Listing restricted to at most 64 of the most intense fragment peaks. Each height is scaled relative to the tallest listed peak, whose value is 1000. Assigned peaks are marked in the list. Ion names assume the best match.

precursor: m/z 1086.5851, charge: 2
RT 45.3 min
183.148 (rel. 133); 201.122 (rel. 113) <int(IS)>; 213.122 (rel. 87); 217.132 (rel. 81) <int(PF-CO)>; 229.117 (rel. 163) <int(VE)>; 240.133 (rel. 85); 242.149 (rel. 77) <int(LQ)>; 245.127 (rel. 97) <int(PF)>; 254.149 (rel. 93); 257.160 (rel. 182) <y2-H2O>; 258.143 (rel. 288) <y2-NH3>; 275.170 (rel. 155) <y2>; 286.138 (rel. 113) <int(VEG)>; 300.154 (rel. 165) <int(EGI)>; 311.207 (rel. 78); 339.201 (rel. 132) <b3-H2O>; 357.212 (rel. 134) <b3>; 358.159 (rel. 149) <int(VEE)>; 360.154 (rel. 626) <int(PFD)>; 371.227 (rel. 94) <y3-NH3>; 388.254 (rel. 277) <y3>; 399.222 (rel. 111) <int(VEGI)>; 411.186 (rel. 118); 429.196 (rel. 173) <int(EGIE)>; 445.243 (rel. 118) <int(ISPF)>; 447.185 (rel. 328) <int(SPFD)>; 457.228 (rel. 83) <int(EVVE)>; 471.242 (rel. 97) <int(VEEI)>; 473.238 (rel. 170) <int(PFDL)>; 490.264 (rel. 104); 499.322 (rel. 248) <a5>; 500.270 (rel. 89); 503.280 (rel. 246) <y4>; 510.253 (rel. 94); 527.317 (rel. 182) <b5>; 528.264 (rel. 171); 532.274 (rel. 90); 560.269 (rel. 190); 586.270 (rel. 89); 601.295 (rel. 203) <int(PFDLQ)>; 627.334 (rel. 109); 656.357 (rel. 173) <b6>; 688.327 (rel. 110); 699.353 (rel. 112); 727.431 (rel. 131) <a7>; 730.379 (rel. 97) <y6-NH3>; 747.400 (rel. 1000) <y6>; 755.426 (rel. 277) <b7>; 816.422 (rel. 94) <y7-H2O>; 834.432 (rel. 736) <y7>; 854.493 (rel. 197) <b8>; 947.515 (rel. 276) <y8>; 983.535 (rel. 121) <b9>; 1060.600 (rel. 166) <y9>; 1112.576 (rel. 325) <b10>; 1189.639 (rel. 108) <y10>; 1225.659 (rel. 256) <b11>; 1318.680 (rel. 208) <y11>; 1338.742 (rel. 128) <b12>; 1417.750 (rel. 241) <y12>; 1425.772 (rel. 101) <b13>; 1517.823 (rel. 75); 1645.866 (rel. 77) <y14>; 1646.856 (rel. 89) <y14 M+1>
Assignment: KVEGIEVVEEIISPFDLQK, 99%
Calculated mass: 2171.1726 Da; Intensity explained: 84%; Backbone bonds with an ion: 13 of 18; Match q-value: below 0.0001; Protein match: branched-chain-amino-acid transaminase (Fjoh_0141, A5FNP0); Position in protein: 217-235; Observed mass: 2171.156 Da

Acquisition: The sample is from Flavobacterium johnsoniae UW101. Recorded for this sample: strain: UW101; material: soluble fraction; extract: SDS-PAGE gel bands, trypsin digest. Proteins were cut into peptides with trypsin. Note that the instrument was Orbitrap Fusion Lumos.